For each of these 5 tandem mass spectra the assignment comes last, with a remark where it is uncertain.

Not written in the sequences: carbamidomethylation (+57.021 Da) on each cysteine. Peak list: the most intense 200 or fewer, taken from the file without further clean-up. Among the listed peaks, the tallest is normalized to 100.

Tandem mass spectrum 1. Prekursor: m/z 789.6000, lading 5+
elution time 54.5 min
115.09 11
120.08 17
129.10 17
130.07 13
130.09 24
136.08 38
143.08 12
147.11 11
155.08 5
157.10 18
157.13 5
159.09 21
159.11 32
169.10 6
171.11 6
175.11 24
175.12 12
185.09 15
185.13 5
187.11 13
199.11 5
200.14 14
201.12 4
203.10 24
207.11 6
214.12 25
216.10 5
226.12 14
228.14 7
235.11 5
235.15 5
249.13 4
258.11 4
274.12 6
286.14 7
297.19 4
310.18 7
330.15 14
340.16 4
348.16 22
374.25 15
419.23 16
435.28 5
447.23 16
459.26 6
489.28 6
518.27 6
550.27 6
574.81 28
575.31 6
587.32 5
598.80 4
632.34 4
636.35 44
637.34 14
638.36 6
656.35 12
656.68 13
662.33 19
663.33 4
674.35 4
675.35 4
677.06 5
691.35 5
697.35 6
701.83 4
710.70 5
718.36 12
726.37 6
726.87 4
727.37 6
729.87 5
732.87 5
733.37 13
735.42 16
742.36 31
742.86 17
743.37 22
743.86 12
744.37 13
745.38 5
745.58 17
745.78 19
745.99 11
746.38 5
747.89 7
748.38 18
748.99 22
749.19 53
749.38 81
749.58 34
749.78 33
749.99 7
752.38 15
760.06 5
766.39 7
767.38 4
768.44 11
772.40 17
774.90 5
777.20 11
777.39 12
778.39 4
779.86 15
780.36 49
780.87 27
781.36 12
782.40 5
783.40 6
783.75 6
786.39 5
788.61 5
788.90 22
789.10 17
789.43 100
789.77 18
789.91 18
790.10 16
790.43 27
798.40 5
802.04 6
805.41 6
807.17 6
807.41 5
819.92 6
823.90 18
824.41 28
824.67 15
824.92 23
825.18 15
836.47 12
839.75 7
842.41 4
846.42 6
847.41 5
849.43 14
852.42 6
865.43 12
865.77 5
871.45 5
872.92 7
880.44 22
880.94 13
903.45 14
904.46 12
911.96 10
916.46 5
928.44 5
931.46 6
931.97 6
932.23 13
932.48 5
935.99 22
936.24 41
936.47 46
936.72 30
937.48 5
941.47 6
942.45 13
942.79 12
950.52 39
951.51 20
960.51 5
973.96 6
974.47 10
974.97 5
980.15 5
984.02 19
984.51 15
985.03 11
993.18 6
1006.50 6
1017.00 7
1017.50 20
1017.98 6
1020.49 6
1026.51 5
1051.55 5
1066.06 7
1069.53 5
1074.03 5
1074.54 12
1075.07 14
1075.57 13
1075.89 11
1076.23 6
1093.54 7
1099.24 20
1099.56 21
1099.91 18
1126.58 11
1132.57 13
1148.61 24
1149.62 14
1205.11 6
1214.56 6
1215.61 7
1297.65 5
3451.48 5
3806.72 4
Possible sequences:
1. TTPSYVAFTDTERLIGDAAKNQVAMNPTNTVFDAKR at M+1 - medium, 65%
2. TTPSYVAFTDTERLIGDAAKNQVAMN(deam)PTNTVFDAKR - very low, 10%
3. TTPSYVAFTDTERLIGDAAKNQ(deam)VAMNPTNTVFDAKR - very low, 5%
Source protein: Heat shock cognate 71 kDa protein (HSPA8, P11142); Location: 37-72
Peaks accounted for, taking the likeliest candidate:
mz,ion
120.08,immonium F
136.08,immonium Y
175.11,a2
175.12,y1
185.09,b2-H2O
203.10,b2
258.11,DAA internal
286.14,TPS internal
374.25,y3
419.23,VAFT internal
447.23,PSYV internal
489.28,y4
518.27,PSYVA internal
574.81,y10^2
575.31,y10^2 iso1
636.35,y5
697.35,y12^2
732.87,y13^2
733.37,y13^2 iso1
735.42,y6
748.99,y34^5
749.19,y34^5 iso1
749.38,y34^5 iso2
749.58,y34^5 iso3
782.40,y14^2
836.47,y7
849.43,b8-H2O
903.45,y16^2
950.52,y8
1051.55,y9
1069.53,b20^2
1126.58,b21^2
1148.61,y10
1149.62,y10 iso1

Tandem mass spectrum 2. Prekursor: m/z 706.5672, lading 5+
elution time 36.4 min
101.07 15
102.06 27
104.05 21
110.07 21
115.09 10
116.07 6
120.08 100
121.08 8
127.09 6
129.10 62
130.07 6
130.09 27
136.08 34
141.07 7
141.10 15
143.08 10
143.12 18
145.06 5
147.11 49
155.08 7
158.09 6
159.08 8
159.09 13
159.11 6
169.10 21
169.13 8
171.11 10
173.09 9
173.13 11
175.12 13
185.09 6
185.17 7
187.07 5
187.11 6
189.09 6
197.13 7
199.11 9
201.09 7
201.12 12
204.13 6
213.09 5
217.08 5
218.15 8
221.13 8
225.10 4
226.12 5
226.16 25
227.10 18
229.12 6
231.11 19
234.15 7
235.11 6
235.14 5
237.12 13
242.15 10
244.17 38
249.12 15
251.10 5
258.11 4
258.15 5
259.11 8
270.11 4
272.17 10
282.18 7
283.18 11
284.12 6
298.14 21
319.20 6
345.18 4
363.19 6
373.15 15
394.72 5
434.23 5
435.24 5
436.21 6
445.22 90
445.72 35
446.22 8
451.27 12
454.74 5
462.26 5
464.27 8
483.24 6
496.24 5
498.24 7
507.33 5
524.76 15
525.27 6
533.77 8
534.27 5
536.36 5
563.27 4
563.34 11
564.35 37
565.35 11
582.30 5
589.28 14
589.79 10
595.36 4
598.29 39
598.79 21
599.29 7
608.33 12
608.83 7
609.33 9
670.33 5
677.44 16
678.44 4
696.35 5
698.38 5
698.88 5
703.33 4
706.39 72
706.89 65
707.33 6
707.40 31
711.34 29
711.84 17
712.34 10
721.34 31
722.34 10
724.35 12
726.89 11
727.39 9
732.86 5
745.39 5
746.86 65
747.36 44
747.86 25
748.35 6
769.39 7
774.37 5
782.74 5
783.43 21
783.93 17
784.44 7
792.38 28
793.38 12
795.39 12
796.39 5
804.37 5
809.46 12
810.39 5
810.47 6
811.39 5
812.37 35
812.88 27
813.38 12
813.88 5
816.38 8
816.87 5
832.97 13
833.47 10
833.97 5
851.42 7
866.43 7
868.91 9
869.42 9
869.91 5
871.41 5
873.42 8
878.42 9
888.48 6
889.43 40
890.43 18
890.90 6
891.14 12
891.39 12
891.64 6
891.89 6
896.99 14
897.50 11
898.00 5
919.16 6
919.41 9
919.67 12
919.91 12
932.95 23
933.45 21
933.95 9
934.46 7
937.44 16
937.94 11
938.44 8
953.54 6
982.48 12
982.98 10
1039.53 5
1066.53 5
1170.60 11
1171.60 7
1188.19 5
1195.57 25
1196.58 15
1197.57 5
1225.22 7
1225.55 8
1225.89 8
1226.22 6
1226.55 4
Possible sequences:
1. ARVHVSEEGTEPEAMLQVLGPKPALPAGTEDTAK - high, 99%
Source protein: Gelsolin (GSN, P06396); Location: 256-289
Peaks accounted for:
mz,ion
101.07,immonium Q
102.06,immonium E
104.05,immonium M
110.07,immonium H
127.09,GP-CO internal
129.10,y1-H2O
130.09,y1-NH3
141.07,GT-H2O internal
141.10,PA-CO internal
143.12,LG-CO internal
147.11,y1
155.08,GP internal
159.08,GT internal
159.11,VS-CO internal
169.10,PA internal
171.11,LG internal
173.09,TA internal
187.07,EG internal
187.11,VS internal
189.09,SE-CO internal
199.11,EP-CO internal
201.09,EA internal
201.12,y2-NH3
217.08,SE internal
218.15,y2
226.12,PAG internal
226.16,PK internal
227.10,EP internal
242.15,LQ internal
282.18,PAL internal
283.18,GPK internal
298.14,PEA internal
319.20,y3
434.23,y4
436.21,y9-H2O^2
445.22,y9^2
445.72,y9^2 iso1
446.22,y9^2 iso2
454.74,b8^2
464.27,b4
483.24,b9^2
498.24,b14^3
507.33,PKPAL internal
524.76,b10-H2O^2
525.27,b10-H2O^2 iso1
533.77,b10^2
534.27,b10^2 iso1
563.27,y5
563.34,b5
589.28,b11-H2O^2
589.79,b11-H2O^2 iso1
598.29,b11^2
598.79,b11^2 iso1
599.29,b11^2 iso2
670.33,PEAMLQ internal
698.38,y14^2
698.88,y14^2 iso1
703.33,y7-H2O
711.34,b13^2
711.84,b13^2 iso1
712.34,b13^2 iso2
721.34,y7
722.34,y7 iso1
726.89,y15^2
727.39,y15^2 iso1
746.86,b14^2
747.36,b14^2 iso1
747.86,b14^2 iso2
748.35,b14^2 iso3
774.37,y8-H2O
783.43,y16^2
783.93,y16^2 iso1
784.44,y16^2 iso2
792.38,y8
793.38,y8 iso1
812.37,b15^2
812.88,b15^2 iso1
813.38,b15^2 iso2
813.88,b15^2 iso3
832.97,y17^2
833.47,y17^2 iso1
833.97,y17^2 iso2
868.91,b16^2
869.42,b16^2 iso1
869.91,b16^2 iso2
871.41,y9-H2O
888.48,y18-NH3^2
889.43,y9
890.43,y9 iso1
896.99,y18^2
897.50,y18^2 iso1
898.00,y18^2 iso2
932.95,b17^2
933.45,b17^2 iso1
933.95,b17^2 iso2
934.46,b17^2 iso3
953.54,y19^2
982.48,b18^2
982.98,b18^2 iso1
1066.53,b10
1170.60,y12
1171.60,y12 iso1
1195.57,b11
1196.58,b11 iso1
1197.57,b11 iso2

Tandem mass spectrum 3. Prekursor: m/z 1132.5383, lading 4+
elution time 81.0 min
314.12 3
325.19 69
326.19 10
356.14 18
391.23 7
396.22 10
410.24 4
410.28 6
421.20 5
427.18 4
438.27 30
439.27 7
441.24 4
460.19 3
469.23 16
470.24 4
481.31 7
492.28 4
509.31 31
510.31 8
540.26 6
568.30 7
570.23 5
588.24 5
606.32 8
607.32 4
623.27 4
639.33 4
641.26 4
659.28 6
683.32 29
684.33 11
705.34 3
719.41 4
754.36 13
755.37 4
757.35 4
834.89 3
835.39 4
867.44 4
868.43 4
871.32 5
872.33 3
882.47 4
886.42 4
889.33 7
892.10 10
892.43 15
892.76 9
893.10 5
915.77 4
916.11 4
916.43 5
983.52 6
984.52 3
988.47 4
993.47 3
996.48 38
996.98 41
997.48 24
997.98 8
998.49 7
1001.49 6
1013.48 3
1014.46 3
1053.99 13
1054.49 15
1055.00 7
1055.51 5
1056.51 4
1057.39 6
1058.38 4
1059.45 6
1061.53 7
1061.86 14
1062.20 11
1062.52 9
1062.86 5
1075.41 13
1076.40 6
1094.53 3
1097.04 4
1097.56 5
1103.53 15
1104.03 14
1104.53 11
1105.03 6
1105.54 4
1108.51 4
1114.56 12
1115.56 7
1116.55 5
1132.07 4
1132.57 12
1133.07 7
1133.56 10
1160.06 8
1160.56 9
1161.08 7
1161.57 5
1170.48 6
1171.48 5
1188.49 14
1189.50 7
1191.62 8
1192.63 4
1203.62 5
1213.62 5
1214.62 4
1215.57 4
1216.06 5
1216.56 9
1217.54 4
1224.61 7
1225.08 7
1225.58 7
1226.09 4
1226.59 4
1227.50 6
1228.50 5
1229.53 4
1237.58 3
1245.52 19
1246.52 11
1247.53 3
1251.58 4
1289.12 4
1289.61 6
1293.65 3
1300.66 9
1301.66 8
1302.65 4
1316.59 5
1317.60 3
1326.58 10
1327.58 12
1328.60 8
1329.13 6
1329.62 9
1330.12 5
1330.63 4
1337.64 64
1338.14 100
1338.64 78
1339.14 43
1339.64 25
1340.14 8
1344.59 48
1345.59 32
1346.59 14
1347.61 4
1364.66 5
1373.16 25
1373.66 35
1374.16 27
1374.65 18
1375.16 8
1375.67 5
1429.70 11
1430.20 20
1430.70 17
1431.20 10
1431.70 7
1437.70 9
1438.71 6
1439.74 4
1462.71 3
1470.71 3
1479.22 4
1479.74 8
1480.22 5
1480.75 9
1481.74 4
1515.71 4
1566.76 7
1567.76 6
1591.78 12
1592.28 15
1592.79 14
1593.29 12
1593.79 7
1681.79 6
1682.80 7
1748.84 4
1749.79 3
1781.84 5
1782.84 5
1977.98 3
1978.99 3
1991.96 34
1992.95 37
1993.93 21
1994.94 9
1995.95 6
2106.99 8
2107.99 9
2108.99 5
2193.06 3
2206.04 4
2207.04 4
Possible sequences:
1. EAMQQADDWLGVPQVIAPEEIVDPNVDEHSVMTYLSQFPK at M+1 - medium, 75%
2. EAMQQADDWLGVPQ(deam)VIAPEEIVDPNVDEHSVMTYLSQFPK - very low, 10%
Source protein: Filamin-C (FLNC, Q14315); Location: 220-259
Peaks accounted for, taking the likeliest candidate:
mz,ion
314.12,b3-H2O
325.19,VPQ internal
326.19,VPQ internal iso1
356.14,PEE internal
391.23,y3
427.18,APEE internal
438.27,PQVI internal
439.27,PQVI internal iso1
460.19,b4
469.23,PEEI internal
470.24,PEEI internal iso1
509.31,PQVIA internal
510.31,PQVIA internal iso1
568.30,PEEIV internal
570.23,b5-H2O
588.24,b5
606.32,y5
607.32,y5 iso1
641.26,b6-H2O
659.28,b6
683.32,PEEIVD internal
684.33,PEEIVD internal iso1
719.41,y6
871.32,b8-H2O
872.33,b8-H2O iso1
882.47,y7
889.33,b8
892.10,y23^3
892.43,y23^3 iso1
892.76,y23^3 iso2
893.10,y23^3 iso3
915.77,y24^3
916.11,y24^3 iso1
916.43,y24^3 iso2
983.52,y8
984.52,y8 iso1
996.48,y17^2
996.98,y17^2 iso1
997.48,y17^2 iso2
997.98,y17^2 iso3
1053.99,y18^2
1054.49,y18^2 iso1
1055.00,y18^2 iso2
1055.51,y18^2 iso3
1057.39,b9-H2O
1061.53,y28^3
1061.86,y28^3 iso1
1062.20,y28^3 iso2
1075.41,b9
1076.40,b9 iso1
1094.53,y19-H2O^2
1103.53,y19^2
1104.03,y19^2 iso1
1104.53,y19^2 iso2
1105.03,y19^2 iso3
1114.56,y9
1160.06,y20^2
1160.56,y20^2 iso1
1170.48,b10-H2O
1171.48,b10-H2O iso1
1188.49,b10
1189.50,b10 iso1
1213.62,y10
1214.62,y10 iso1
1215.57,y21-H2O^2
1216.06,y21-H2O^2 iso1
1216.56,y21-H2O^2 iso2
1224.61,y21^2
1227.50,b11-H2O
1228.50,b11-H2O iso1
1245.52,b11
1246.52,b11 iso1
1247.53,b11 iso2
1289.12,y22^2
1289.61,y22^2 iso1
1300.66,y11
1301.66,y11 iso1
1302.65,y11 iso2
1316.59,a12
1317.60,a12 iso1
1326.58,b12-H2O
1327.58,b12-NH3
1329.13,y23-NH3^2
1337.64,y23^2
1338.14,y23^2 iso1
1338.64,y23^2 iso2
1339.14,y23^2 iso3
1344.59,b12
1345.59,b12 iso1
1346.59,b12 iso2
1364.66,y24-NH3^2
1373.16,y24^2
1373.66,y24^2 iso1
1374.16,y24^2 iso2
1374.65,y24^2 iso3
1429.70,y25^2
1430.20,y25^2 iso1
1430.70,y25^2 iso2
1431.20,y25^2 iso3
1437.70,y12
1438.71,y12 iso1
1470.71,y26-NH3^2
1479.22,y26^2
1479.74,y26^2 iso1
1566.76,y13
1567.76,y13 iso1
1591.78,y28^2
1592.28,y28^2 iso1
1592.79,y28^2 iso2
1593.29,y28^2 iso3
1681.79,y14
1682.80,y14 iso1
1781.84,b16
1782.84,b16 iso1
1991.96,y17
2106.99,y18
2107.99,y18 iso1
2108.99,y18 iso2
2206.04,y19
2207.04,y19 iso1

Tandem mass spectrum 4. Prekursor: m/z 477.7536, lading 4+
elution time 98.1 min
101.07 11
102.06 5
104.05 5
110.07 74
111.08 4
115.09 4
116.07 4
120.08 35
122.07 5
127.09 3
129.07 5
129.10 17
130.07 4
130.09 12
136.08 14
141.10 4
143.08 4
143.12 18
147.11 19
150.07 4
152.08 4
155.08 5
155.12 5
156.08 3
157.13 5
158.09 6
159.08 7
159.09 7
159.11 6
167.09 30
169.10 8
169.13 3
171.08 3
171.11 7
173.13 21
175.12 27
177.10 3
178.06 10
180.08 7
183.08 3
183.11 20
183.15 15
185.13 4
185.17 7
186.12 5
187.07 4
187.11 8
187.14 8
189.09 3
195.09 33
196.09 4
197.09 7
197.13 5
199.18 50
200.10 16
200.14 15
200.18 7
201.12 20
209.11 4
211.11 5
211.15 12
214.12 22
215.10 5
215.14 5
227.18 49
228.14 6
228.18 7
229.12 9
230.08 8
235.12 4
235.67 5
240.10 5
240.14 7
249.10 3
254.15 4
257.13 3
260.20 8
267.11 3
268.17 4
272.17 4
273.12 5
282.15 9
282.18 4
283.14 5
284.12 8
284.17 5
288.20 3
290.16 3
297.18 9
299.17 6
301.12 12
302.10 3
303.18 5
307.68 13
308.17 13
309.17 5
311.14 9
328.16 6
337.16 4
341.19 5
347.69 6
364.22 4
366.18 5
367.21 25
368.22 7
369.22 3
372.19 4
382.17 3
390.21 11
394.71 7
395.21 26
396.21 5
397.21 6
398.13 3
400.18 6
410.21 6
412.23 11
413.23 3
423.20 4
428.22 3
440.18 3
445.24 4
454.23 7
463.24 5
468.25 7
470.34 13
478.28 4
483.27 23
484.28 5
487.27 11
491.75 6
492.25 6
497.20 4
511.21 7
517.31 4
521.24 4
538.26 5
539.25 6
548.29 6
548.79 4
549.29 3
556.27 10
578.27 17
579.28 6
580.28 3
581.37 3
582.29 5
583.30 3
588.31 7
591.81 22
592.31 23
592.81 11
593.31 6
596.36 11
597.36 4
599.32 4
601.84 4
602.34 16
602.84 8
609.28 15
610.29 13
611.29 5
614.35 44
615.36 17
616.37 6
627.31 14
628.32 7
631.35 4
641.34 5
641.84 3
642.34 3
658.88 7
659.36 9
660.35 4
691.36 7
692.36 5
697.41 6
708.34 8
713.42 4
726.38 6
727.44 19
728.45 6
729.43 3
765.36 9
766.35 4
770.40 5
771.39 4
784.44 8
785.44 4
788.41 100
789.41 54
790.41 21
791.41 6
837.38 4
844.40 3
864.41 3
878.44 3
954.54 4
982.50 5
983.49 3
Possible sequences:
1. VNIN(deam)GGAVSLGHPIGMSGAR - high, 99%
Source protein: Acetyl-CoA acetyltransferase, mitochondrial (ACAT1, P24752); Location: 374-393
Peaks accounted for:
mz,ion
104.05,immonium M
110.07,immonium H
111.08,immonium H iso1
158.09,y1-NH3
175.12,y1
186.12,a2
197.09,b2-NH3
214.12,b2
228.14,GAV internal
230.08,N(deam)GG internal
268.17,PIG internal
301.12,N(deam)GGA internal
303.18,y3
308.17,LGH internal
390.21,y4
394.71,y8^2
395.21,SLGH internal
396.21,SLGH internal iso1
400.18,NIN(deam)G internal
454.23,y9-H2O^2
463.24,y9^2
491.75,y10^2
492.25,y10^2 iso1
538.26,b6-H2O
539.25,b6-NH3
548.29,y11^2
548.79,y11^2 iso1
549.29,y11^2 iso2
556.27,b6
578.27,y6
579.28,y6 iso1
580.28,y6 iso2
591.81,y12^2
592.31,y12^2 iso1
592.81,y12^2 iso2
593.31,y12^2 iso3
599.32,a7
627.31,b7
628.32,b7 iso1
641.34,y13^2
691.36,y7
692.36,y7 iso1
726.38,b8
770.40,y8-H2O
788.41,y8
789.41,y8 iso1
790.41,y8 iso2
791.41,y8 iso3
982.50,y10

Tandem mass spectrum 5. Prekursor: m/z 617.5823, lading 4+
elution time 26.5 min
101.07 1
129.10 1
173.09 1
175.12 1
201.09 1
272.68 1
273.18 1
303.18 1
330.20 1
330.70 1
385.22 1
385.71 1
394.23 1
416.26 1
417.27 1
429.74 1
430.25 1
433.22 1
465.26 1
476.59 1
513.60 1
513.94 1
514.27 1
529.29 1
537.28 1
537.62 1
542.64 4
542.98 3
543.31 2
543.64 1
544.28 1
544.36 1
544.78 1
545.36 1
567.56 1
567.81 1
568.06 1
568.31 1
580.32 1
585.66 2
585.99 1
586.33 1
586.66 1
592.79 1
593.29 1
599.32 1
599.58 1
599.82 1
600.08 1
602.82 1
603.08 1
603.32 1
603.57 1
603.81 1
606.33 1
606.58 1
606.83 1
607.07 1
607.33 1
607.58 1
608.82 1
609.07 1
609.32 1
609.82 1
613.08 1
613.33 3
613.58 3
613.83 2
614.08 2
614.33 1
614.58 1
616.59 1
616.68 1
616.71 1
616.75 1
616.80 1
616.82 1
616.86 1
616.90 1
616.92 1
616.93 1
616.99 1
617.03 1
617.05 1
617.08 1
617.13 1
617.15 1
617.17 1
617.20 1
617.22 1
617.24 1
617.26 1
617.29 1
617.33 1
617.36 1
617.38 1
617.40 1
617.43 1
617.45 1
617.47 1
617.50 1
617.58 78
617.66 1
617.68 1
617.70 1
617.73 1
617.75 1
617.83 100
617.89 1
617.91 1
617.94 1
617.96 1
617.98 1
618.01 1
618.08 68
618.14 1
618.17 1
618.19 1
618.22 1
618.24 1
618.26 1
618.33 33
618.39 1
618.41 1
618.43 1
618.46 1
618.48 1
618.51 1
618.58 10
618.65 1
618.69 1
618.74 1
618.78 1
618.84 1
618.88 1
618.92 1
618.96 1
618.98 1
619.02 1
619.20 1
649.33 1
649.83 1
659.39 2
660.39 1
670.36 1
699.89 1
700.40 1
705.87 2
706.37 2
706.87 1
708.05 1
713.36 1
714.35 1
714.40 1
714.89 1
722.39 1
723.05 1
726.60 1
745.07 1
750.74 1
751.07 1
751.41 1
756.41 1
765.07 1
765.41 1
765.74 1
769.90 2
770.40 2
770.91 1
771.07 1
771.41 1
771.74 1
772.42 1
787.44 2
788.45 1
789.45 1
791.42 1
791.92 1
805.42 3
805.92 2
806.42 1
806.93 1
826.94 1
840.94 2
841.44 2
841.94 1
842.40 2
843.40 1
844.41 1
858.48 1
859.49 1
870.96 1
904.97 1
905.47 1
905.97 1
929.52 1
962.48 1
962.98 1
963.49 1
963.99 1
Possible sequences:
1. AEQLRDEARDLLQAAQDKLQR - high, 99%
Source protein: Laminin subunit beta-2 (LAMB2, P55268); Location: 1731-1751
Peaks accounted for:
mz,ion
101.07,immonium Q
173.09,a2
175.12,y1
201.09,b2
272.68,y4^2
273.18,y4^2 iso1
303.18,y2
330.20,y5^2
330.70,y5^2 iso1
385.22,y6-H2O^2
385.71,y6-NH3^2
394.23,y6^2
416.26,y3
417.27,y3 iso1
429.74,y7^2
430.25,y7^2 iso1
433.22,b11^3
465.26,y8^2
513.60,b13^3
513.94,b13^3 iso1
514.27,b13^3 iso2
529.29,y9^2
537.28,b14^3
537.62,b14^3 iso1
542.64,y14^3
542.98,y14^3 iso1
543.31,y14^3 iso2
543.64,y14^3 iso3
544.36,y4
545.36,y4 iso1
567.56,y19^4
567.81,y19^4 iso1
568.06,y19^4 iso2
568.31,y19^4 iso3
580.32,b5-H2O
585.66,y15^3
585.99,y15^3 iso1
586.33,y15^3 iso2
586.66,y15^3 iso3
592.79,b10^2
593.29,b10^2 iso1
599.82,y20^4
600.08,y20^4 iso1
613.08,prec-H2O^4
613.33,prec-NH3^4
613.58,prec-NH3^4 iso1
613.83,prec-NH3^4 iso2
614.08,prec-NH3^4 iso3
617.58,prec^4
649.33,b11^2
649.83,b11^2 iso1
659.39,y5
660.39,y5 iso1
699.89,y12^2
700.40,y12^2 iso1
705.87,b12^2
706.37,b12^2 iso1
706.87,b12^2 iso2
713.36,b6
722.39,b19^3
756.41,y19^3
765.07,b20^3
765.41,b20^3 iso1
765.74,b20^3 iso2
769.90,b13^2
770.40,b13^2 iso1
770.91,b13^2 iso2
771.41,b13^2 iso3
787.44,y6
788.45,y6 iso1
789.45,y6 iso2
805.42,b14^2
805.92,b14^2 iso1
806.42,b14^2 iso2
806.93,b14^2 iso3
840.94,b15^2
841.44,b15^2 iso1
841.94,b15^2 iso2
842.40,b7
843.40,b7 iso1
844.41,b7 iso2
858.48,y7
859.49,y7 iso1
904.97,b16^2
905.47,b16^2 iso1
905.97,b16^2 iso2
929.52,y8
962.48,b17^2
962.98,b17^2 iso1
963.49,b17^2 iso2
963.99,b17^2 iso3

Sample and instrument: Source species: Homo sapiens. Proteins were cut into peptides with trypsin. Method used for fragmentation: HCD.